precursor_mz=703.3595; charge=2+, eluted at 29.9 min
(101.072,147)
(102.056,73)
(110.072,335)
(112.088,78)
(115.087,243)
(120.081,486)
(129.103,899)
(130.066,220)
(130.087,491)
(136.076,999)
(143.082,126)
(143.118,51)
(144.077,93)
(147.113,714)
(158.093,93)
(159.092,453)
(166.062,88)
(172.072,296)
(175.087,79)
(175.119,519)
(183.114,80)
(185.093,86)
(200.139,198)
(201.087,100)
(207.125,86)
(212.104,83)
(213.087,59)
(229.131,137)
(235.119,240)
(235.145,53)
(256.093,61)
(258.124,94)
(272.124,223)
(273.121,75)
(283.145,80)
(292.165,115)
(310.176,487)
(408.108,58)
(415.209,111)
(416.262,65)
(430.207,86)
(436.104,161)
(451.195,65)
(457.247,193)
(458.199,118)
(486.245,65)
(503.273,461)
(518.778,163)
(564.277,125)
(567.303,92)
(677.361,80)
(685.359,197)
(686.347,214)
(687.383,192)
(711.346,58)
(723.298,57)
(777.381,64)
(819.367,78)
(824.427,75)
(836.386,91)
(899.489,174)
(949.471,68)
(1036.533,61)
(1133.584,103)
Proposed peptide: (+43.01)-QTPHSEIIFYK - 0.99
Mods: carbamylation on the N-terminus | Calculated mass: 1404.7038 Da | Precursor error: +0.5 ppm | Intensity explained: 58% | Bonds covered: 9 of 10 | Protein match: Set1/Ash2 histone methyltransferase complex subunit ASH2 (ASH2L, Q9UBL3) | Location: 535-545 | Species: Homo sapiens | Observed mass: 1404.704 Da | Order not shown by the fragments: S5-E6
Assignments:
(101.072,147) "imm Q"
(102.056,73) "imm E"
(110.072,335) "imm H"
(112.088,78) "none"
(115.087,243) "none"
(120.081,486) "imm F"
(129.103,899) "y1-H2O"
(130.066,220) "none"
(130.087,491) "y1-NH3"
(136.076,999) "imm Y"
(143.082,126) "none"
(143.118,51) "none"
(144.077,93) "a1"
(147.113,714) "y1"
(158.093,93) "none"
(159.092,453) "none"
(166.062,88) "none"
(172.072,296) "b1"
(175.087,79) "none"
(175.119,519) "none"
(183.114,80) "none"
(185.093,86) "none"
(200.139,198) "none"
(201.087,100) "none"
(207.125,86) "PH-CO internal"
(212.104,83) "none"
(213.087,59) "none"
(229.131,137) "none"
(235.119,240) "PH internal"
(235.145,53) "none"
(256.093,61) "b2-NH3"
(258.124,94) "none"
(272.124,223) "none"
(273.121,75) "b2"
(283.145,80) "none"
(292.165,115) "y2-H2O"
(310.176,487) "y2"
(408.108,58) "none"
(415.209,111) "none"
(416.262,65) "none"
(430.207,86) "none"
(436.104,161) "none"
(451.195,65) "PHSE internal"
(457.247,193) "y3"
(458.199,118) "none"
(486.245,65) "none"
(503.273,461) "none"
(518.778,163) "y8^2"
(564.277,125) "PHSEI internal"
(567.303,92) "y9^2"
(677.361,80) "PHSEII internal"
(685.359,197) "none"
(686.347,214) "none"
(687.383,192) "none"
(711.346,58) "none"
(723.298,57) "b6"
(777.381,64) "none"
(819.367,78) "b7-NH3"
(824.427,75) "none"
(836.386,91) "b7"
(899.489,174) "y7"
(949.471,68) "b8"
(1036.533,61) "y8"
(1133.584,103) "y9"

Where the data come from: Species: Homo sapiens. The sample: material: lung tissue; clinical group: lung squamous cell carcinoma tumor; method: label-free LC-MS/MS, Q Exactive, basic reversed-phase fractionation; fraction: bRPLC fraction 03. The digesting enzyme was trypsin. The method of fragmentation was HCD.